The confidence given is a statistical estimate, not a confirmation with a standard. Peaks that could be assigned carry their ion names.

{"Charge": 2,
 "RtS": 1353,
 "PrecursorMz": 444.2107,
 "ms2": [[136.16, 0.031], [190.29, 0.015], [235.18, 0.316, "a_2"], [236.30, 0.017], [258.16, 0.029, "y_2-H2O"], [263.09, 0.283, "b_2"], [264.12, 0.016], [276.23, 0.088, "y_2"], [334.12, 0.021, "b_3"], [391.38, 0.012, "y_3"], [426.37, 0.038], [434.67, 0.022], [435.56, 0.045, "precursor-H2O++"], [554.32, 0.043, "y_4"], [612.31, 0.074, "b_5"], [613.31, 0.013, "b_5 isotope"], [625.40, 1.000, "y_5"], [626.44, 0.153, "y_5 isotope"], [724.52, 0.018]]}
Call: YVAYDEK
ID confidence: confident
Close rivals: none close
Formula: C41H58N8O14; Theoretical neutral mass: 886.4072 Da; Explained intensity: 93%; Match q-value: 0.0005; From protein: Uncharacterized protein (SAMN02745229_04124, A0A1M6GQI3); Taxon: Butyrivibrio fibrisolvens; Observed mass: 886.407 Da; Stretches of unproven order: Y1-V2, E6-K7

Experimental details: Enzymatic digestion was performed using trypsin. Which fragmentation method? CID. Fragments were measured at unit resolution, so match them within 0.5 m/z.